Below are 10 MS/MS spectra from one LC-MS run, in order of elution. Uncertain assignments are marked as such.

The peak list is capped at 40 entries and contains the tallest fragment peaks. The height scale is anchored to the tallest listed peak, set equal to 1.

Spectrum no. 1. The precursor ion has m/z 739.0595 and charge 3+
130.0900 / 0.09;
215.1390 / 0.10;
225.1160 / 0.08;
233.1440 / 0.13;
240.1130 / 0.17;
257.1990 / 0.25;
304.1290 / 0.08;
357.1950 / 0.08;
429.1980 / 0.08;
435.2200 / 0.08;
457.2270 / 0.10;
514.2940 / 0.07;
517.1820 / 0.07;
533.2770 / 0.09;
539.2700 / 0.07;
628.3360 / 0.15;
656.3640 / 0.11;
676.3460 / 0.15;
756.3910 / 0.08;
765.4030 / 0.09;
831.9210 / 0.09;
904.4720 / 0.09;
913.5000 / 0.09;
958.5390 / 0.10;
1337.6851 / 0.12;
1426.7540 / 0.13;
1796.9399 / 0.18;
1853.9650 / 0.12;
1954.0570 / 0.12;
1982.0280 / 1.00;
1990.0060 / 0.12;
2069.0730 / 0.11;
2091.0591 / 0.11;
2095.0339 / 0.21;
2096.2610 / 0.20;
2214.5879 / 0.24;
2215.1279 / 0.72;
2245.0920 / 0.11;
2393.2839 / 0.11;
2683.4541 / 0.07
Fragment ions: b4 = 429.1980; b6 +KA = 628.3360; b7 +Q = 756.3910; b16 = 1796.9399; b17 +G = 1853.9650; y2-H2O = 215.1390
Best candidate: LDAEKAQGQKKVEELEGEIT
Certainty: good, 90%
PTMs: none; Theoretical neutral mass: 2214.1380 Da; Protein match: Bone marrow stromal antigen 2 (BST2, Q10589)

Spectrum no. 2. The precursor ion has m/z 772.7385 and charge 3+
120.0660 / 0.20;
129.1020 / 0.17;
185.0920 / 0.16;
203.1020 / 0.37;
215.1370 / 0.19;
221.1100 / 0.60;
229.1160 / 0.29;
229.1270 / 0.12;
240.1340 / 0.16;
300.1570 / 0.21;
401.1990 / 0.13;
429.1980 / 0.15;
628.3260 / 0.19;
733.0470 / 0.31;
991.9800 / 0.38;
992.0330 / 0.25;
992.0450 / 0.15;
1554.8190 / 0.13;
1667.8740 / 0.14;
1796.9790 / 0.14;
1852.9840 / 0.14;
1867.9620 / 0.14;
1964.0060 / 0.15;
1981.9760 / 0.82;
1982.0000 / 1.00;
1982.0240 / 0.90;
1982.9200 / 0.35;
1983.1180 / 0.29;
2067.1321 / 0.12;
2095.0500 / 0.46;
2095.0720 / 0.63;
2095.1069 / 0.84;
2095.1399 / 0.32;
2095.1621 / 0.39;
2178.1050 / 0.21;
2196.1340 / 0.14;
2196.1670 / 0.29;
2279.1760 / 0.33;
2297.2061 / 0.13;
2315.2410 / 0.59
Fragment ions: y1 +T = 120.0660; y2 +T = 221.1100; b2 +LD = 229.1160; b3 +A = 300.1570; b4 +E = 429.1980; b6 +KA = 628.3260; b14 = 1554.8190; b15 +L = 1667.8740; y2-H2O = 203.1020; a4 = 401.1990
Best candidate: LDAEKAQGQKKVEELEGEITT
Certainty: good, 90%
PTMs: none; Theoretical neutral mass: 2315.1856 Da; Protein match: Bone marrow stromal antigen 2 (BST2, Q10589)

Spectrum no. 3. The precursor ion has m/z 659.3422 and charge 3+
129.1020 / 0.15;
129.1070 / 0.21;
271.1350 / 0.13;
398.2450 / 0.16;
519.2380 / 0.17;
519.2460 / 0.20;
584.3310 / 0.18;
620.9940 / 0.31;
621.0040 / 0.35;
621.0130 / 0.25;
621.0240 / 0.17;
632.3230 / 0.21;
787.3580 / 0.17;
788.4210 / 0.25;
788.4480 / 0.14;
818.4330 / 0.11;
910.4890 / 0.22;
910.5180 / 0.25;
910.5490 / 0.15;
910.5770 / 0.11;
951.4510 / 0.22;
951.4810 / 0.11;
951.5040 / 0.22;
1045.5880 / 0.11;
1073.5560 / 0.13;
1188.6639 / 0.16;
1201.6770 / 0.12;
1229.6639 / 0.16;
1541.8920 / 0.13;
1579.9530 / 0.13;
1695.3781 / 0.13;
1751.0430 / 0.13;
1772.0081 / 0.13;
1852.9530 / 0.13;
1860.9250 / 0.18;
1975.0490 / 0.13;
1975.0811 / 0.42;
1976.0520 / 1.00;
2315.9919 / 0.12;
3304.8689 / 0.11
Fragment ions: y5 = 519.2380; y6 +L = 632.3230; y8 +GV = 788.4210; y9 +Y = 951.4810; y15^2 = 818.4330; y17^3 +PK = 621.0040; b8 = 910.5180
Best candidate: DPKRTIAQDYGVLKADEG
Certainty: good, 90%
PTMs: none; Theoretical neutral mass: 1975.0011 Da; Protein match: Peroxiredoxin-1 (PRDX1, Q06830)

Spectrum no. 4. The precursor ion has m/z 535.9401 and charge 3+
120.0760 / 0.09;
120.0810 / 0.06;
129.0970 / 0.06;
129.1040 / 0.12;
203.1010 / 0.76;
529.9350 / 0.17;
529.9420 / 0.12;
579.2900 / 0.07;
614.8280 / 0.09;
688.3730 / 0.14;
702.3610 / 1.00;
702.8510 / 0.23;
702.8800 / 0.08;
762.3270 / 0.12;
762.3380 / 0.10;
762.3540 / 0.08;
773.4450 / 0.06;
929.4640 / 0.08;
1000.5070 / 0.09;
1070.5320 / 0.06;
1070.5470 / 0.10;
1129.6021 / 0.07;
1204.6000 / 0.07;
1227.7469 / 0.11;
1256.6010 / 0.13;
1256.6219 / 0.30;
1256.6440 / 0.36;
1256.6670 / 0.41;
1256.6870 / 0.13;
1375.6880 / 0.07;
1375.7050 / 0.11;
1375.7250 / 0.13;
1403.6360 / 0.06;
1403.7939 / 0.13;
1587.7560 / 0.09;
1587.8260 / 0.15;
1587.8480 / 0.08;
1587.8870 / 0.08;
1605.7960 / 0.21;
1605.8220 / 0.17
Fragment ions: y2 +PS = 203.1010; y7 = 773.4450; b8 = 762.3380; b12^2 = 579.2900; b13 +V = 1256.6440; b14^2 +F = 702.3610; b3-H2O^2 = 120.0810; prec-H2O^3 = 529.9350
Best candidate: KAGFAGDDAPRAVFPS
Certainty: good, 90%
PTMs: none; Theoretical neutral mass: 1604.7947 Da

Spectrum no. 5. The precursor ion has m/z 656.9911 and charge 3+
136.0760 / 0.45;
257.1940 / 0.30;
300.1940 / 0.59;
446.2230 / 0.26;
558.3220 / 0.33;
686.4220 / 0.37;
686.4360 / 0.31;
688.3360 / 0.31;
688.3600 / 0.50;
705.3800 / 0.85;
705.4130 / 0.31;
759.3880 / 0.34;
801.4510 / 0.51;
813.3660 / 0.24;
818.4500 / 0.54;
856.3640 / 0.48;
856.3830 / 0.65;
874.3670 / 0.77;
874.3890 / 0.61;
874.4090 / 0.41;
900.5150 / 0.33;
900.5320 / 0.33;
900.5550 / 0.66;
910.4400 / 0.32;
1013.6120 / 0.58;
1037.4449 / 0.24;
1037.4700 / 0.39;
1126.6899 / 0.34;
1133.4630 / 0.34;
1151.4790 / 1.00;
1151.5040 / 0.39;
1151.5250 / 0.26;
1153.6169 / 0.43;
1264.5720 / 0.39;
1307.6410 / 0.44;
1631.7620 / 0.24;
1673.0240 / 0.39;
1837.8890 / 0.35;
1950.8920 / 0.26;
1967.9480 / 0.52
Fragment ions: y6 = 705.3800; y7 +I = 818.4500; b8 = 874.3890; b9 +Y = 1037.4449; b10 +N = 1151.5040; b11 +I = 1264.5720; b16 = 1837.8890; y6-NH3 = 688.3600; y7-NH3 = 801.4510; b8-H2O = 856.3830; b14-H2O = 1631.7620; b16-H2O^2 = 910.4400; internal-KEST = 446.2230; imm. Y = 136.0760
Best candidate: EDGRTLSDYNIQKESTL
Certainty: good, 90%
PTMs: none; Theoretical neutral mass: 1967.9436 Da

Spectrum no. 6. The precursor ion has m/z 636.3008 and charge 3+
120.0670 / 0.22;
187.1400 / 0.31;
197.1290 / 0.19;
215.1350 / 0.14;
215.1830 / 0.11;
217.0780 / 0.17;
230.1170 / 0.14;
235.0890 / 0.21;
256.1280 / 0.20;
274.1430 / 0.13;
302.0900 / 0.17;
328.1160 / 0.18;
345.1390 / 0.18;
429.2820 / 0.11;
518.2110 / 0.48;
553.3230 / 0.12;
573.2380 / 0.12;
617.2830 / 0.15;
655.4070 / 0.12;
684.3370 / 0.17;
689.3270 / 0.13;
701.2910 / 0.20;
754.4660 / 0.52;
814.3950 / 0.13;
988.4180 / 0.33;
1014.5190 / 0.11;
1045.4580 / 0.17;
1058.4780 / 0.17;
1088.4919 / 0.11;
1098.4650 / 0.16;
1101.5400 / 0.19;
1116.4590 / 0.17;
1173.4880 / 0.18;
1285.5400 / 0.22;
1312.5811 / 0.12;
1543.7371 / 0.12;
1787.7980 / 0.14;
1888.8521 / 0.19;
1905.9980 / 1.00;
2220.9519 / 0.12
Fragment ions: y1 +T = 120.0670; y2 +D = 235.0890; b2 +IT = 215.1350; b8 = 1014.5190; b15 = 1787.7980; y2-H2O = 217.0780; y3-H2O = 345.1390; b2-H2O = 197.1290; a2 = 187.1400
Best candidate: ITLTWQRDGEDQTQDT
Certainty: good, 90%
PTMs: none; Theoretical neutral mass: 1905.8704 Da

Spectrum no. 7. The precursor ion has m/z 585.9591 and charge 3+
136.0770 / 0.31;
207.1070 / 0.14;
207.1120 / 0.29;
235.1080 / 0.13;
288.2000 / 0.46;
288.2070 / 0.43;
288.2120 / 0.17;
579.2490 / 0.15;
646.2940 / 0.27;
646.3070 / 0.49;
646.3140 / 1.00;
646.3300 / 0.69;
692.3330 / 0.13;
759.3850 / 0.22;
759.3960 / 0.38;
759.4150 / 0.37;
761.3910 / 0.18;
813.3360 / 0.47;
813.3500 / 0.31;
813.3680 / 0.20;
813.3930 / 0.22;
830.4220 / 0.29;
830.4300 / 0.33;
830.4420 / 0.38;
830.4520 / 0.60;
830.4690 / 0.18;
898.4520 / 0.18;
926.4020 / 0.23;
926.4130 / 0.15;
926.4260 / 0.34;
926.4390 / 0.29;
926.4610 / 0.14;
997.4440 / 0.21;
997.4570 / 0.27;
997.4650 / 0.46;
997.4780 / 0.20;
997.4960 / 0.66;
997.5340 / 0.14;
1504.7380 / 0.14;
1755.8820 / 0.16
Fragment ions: y2 +LR = 288.2000; y5 +NED = 646.3140; y6 +L = 759.3960; y7 +A = 830.4420; y13^2 = 761.3910; b2 +AY = 235.1080; b7 = 813.3360; b8 +I = 926.4260; b9 +A = 997.4650; y13-NH3 = 1504.7380; a2 = 207.1120; imm. Y = 136.0770
Best candidate: AYDGKDYIALNEDLR
Certainty: tentative, 45%
Competing matches: AYDGKDYLALNEDLR (tentative, 45%)
The sequence fits with Ile and with Leu.

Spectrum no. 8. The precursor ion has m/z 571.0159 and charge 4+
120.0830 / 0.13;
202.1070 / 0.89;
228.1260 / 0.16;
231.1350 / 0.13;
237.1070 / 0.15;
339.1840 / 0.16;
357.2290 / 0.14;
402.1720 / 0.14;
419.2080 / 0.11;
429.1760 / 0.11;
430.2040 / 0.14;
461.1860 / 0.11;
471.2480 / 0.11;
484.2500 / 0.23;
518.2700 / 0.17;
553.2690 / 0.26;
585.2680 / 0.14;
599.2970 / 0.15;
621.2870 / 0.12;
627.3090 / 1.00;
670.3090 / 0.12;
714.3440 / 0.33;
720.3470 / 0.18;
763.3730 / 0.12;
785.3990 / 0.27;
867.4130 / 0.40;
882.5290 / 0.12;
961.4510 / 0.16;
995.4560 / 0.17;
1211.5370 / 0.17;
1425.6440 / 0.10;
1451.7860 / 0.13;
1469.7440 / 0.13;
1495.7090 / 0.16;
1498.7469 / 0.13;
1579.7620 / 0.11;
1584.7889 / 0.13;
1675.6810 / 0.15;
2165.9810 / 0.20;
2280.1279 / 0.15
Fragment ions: y5 = 627.3090; y6 +S = 714.3440; b12 = 1425.6440; b19 = 2165.9810; internal-VRFD = 518.2700; imm. F = 120.0830
Best candidate: VDDTQFVRFDSDAASPREEP
Certainty: tentative, 60%
Competing matches: something else (tentative, 40%)

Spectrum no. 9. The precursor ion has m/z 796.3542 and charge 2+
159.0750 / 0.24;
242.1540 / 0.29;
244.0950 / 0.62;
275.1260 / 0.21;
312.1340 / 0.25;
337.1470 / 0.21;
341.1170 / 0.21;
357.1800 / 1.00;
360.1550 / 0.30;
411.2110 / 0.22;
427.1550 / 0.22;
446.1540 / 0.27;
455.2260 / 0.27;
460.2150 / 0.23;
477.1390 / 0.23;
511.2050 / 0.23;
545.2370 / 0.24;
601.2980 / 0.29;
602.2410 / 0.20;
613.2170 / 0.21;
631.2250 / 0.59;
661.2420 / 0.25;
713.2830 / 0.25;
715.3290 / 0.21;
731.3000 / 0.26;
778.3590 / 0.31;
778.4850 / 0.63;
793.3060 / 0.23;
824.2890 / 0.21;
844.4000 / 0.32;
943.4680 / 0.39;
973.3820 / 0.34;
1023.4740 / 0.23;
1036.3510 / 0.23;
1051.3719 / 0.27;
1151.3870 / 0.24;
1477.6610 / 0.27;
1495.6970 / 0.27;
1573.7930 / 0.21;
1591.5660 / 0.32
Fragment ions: b2 +LQ = 242.1540; b3 +D = 357.1800; b5 +MI = 601.2980; b7 +NE = 844.4000; b8 +V = 943.4680; y2-H2O = 159.0750; y5-NH3 = 446.1540; y8-NH3 = 731.3000; y10-H2O = 973.3820; internal-ADG = 244.0950
Best candidate: LQDMINEVDADGNGT
Certainty: good, 90%
PTMs: none; Theoretical neutral mass: 1590.6832 Da; Protein match: Calmodulin-1 (CALM1, P0DP23)

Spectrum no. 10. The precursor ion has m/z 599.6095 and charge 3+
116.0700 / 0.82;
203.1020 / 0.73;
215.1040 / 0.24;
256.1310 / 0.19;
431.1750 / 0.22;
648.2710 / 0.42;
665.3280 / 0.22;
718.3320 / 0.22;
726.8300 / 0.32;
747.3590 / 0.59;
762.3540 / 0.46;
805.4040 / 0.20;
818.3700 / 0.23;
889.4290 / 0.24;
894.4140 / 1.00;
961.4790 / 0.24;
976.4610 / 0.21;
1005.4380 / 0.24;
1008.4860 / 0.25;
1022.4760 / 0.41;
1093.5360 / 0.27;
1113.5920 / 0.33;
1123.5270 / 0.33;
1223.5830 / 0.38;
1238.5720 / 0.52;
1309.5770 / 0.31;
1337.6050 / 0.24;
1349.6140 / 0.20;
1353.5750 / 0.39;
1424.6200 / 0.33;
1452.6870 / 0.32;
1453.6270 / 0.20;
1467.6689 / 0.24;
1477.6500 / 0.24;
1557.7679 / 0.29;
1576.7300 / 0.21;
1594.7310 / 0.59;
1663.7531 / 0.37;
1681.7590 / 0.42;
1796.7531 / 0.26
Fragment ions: y1 +P = 116.0700; y2 +S = 203.1020; y11 = 1238.5720; y13 +TQ = 1467.6689; b2 +VD = 215.1040; b4 +DT = 431.1750; b8 = 961.4790; b10 +FD = 1223.5830; b11 +N = 1337.6050; b12^2 +D = 726.8300; b13^2 +A = 762.3540; b14 +A = 1594.7310; b15 +S = 1681.7590; y3-H2O = 256.1310; y12-NH3 = 1349.6140; b14-H2O = 1576.7300; b15-H2O = 1663.7531
Best candidate: VDDTQFVRFDNDAASP
Certainty: firm, 99%
PTMs: none; Theoretical neutral mass: 1795.8013 Da; Protein match: HLA class I histocompatibility antigen, alpha chain E (HLA-E, P13747)

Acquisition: Derived from Homo sapiens. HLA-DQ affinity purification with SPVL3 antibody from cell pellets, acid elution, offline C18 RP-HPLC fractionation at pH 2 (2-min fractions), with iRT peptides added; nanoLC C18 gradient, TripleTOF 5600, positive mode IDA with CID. Sample conditions: run type: fraction series; strain: IHW09023; material: HLA-homozygous B lymphoblastoid cells; medium: RPMI with 15% fetal bovine serum and sodium pyruvate; extract: HLA-DQ-bound peptides (SPVL3 antibody affinity eluate); fraction: RP-HPLC fraction 20. Enzyme: none (no digestion step). Instrument for these spectra: TripleTOF 5600.